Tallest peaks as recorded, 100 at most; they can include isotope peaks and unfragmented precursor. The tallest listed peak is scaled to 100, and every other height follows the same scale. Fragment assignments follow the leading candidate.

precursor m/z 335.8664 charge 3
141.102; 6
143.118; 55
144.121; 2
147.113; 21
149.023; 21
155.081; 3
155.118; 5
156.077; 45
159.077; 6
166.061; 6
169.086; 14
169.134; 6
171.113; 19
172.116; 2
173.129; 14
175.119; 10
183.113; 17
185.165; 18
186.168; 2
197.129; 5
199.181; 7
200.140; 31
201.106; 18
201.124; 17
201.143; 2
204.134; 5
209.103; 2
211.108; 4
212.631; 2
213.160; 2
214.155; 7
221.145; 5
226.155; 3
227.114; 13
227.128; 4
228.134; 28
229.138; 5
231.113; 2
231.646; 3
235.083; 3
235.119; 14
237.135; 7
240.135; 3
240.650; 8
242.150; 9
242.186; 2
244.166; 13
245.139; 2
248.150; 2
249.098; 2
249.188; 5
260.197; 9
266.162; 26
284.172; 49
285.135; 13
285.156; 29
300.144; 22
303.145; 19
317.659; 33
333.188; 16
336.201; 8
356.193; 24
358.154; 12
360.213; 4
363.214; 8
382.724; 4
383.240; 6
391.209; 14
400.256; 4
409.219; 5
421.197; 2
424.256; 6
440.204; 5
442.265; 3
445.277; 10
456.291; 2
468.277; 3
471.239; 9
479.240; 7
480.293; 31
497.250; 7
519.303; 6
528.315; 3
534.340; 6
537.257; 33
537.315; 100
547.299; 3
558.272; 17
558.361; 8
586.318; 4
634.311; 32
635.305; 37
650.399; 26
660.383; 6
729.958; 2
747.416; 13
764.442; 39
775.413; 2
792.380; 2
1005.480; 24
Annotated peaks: y1 +K = 147.113, y2 +H = 284.172, y3 +V = 383.240, y4 +P = 480.293, y4++ = 240.650, y5 +G = 537.315, y6 +I = 650.399, y7 +N = 764.442, y7++ = 382.724, b3 +AGI = 242.150, b4 +N = 356.193, y2-H2O = 266.162, y7-NH3 = 747.416, a3 = 214.155, internal-GIN = 285.156, internal-GPVH = 391.209
Potential peptides:
* AGINIGPVHK - 0.99
Modifications: none | Formula: C45H76N14O12 | Calculated mass: 1004.5767 Da | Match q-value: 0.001 | Organism: Mus musculus | Measured neutral mass: 1004.577 Da | Residues the ladder does not order: A1-I3

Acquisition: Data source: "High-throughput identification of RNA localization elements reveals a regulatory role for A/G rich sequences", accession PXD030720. The sample is from Mus musculus. The sample: material: RNA pull-down eluate from differentiated neuronal cell lysate; extract: desthiobiotinylated RNA affinity purification. The protein sample was treated with trypsin for digestion. The peptides were measured on Q Exactive HF. Peaks come from MaxQuant's processed lists, in which most multiply charged fragments are given as 1+.